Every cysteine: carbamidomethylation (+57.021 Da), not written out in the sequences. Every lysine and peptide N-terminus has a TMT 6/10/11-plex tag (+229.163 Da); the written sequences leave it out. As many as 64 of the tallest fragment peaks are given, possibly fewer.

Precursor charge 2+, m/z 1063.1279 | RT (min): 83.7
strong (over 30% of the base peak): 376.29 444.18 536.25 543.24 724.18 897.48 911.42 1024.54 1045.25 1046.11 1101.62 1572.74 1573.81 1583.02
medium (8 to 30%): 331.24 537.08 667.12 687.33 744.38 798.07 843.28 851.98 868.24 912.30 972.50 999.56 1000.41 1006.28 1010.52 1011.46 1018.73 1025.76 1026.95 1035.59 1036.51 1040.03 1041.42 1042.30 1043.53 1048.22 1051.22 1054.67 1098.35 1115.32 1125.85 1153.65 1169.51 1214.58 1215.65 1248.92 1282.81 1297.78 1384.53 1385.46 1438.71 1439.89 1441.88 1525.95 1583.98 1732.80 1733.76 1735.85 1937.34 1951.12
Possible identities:
* TLVGSGVEELPSNILLVR | 99%
Chemical formula: C92[13C]4H166N23[15N]O29
Monoisotopic mass: 2124.2357 Da
Error: +2.6 ppm
Observed mass: 2124.241 Da
Fragment annotation: {"y8": 911.42, "y9": 1024.54, "y10": 1153.65, "y13": 1438.71, "y15": 1583.02, "b1": 331.24, "b2": 444.18, "b3": 543.24, "b5": 687.33, "b6": 744.38, "b7": 843.28, "b8": 972.50, "b9": 1101.62, "b10": 1214.58, "b17": 1951.12, "y8 M+1": 912.30, "b10 M+1": 1215.65, "y15 M+1": 1583.98}

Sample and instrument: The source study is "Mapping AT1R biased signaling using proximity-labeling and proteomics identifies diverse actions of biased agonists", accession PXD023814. Taxon: Homo sapiens. Conditions of this sample: material: cells (streptavidin-enriched proximity-labeled proteins); genotype: doxycycline-inducible AT1R-APEX overexpression; extract: biotin-streptavidin enrichment; method: TMT multiplexed labeling, Orbitrap. Proteolysis: trypsin. Peptides were fragmented with CID. Fragment masses are of low resolution, good to about 0.5 m/z.